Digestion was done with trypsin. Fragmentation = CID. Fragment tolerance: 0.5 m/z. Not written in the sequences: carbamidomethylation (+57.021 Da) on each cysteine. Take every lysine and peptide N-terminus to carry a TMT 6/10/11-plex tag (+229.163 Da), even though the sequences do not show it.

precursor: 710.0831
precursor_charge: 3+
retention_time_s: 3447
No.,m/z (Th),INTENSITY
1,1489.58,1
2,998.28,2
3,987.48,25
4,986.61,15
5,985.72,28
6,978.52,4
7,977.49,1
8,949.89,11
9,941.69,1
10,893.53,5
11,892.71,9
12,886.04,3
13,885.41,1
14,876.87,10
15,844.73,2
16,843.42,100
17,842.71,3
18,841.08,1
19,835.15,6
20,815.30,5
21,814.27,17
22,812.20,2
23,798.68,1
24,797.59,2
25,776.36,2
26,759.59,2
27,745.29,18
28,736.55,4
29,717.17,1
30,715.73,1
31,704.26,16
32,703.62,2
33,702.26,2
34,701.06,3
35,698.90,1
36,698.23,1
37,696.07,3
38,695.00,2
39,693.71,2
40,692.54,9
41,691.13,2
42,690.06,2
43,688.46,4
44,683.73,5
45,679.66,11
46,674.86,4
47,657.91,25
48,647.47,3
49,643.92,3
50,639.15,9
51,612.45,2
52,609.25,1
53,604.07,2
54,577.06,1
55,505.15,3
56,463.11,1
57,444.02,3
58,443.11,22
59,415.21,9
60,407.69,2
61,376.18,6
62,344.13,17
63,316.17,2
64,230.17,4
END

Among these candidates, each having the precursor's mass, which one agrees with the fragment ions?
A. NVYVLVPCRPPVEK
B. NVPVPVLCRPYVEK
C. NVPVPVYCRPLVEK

C = NVPVPVYCRPLVEK.

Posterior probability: 0.99
Ions assigned:
376.18	y1
505.15	y2
604.07	y3
814.27	y5
647.47	y8 2+
745.29	y10 2+
843.42	y12 2+
892.71	y13 2+
344.13	b1
443.11	b2
639.15	b4
657.91	b9 2+
876.87	b13 2+
316.17	a1
415.21	a2
704.26	prec-H2O 3+
444.02	b2 13C
815.30	y5 13C